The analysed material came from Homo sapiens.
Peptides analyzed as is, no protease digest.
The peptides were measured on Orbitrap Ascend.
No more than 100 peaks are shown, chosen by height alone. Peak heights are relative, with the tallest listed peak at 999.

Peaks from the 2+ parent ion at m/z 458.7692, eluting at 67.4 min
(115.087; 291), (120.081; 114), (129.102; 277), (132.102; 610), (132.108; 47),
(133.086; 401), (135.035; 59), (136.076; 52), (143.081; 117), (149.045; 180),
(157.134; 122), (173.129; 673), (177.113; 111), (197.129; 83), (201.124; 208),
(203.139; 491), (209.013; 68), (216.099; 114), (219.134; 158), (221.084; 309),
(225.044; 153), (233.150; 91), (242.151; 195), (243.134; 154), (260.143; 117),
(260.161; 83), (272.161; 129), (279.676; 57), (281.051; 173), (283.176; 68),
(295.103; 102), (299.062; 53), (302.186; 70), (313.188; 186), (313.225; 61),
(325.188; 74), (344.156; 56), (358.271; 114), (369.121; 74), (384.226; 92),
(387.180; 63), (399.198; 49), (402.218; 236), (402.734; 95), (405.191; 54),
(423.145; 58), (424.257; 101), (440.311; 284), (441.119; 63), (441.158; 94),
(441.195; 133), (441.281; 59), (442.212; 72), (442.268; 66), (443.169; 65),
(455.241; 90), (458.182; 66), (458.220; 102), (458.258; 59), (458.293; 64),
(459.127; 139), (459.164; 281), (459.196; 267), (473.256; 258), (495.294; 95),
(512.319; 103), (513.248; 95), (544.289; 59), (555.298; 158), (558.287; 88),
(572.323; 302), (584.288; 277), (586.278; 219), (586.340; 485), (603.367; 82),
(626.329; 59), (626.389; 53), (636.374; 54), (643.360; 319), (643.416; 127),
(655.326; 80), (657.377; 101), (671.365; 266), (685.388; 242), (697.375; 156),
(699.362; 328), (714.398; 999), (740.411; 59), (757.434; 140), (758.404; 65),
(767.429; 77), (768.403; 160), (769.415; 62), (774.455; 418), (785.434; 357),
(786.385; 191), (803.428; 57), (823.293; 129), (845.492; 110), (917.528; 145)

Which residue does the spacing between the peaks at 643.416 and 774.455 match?
A difference of 131.039 is observed; it matches methionine (M), residue mass 131.040.

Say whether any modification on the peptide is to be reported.
No, none.

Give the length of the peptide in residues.
9 residues long.

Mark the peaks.
a2 115.09
y1 132.10
b2 143.08
y2 203.14
y3-H2O 313.19
int. KAL 313.23
int. ALQA 384.23
b4 402.22
int. KALQ 441.28
b5-H2O 455.24
b5 473.26
b6 586.34
y6-NH3 626.39
y6 643.42
b7-NH3 697.38
b7 714.40
y7-NH3 757.43
b8-H2O 767.43
b8-NH3 768.40
y7 774.46
b8 785.43
y8 845.49

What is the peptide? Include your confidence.
AAMKALQAL (confidence 0.99)

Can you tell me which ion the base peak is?
mz=714.398; ion=b7; description=the first 7 residues (AAMKALQ), charge 1+

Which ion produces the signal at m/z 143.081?
It is b2 at m/z 143.081: the first 2 residues (AA), charge 1+.

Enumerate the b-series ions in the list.
b2, b4, b5, b6, b7 and b8.

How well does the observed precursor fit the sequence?
The deviation from the calculated m/z of 458.7679 is +2.9 ppm.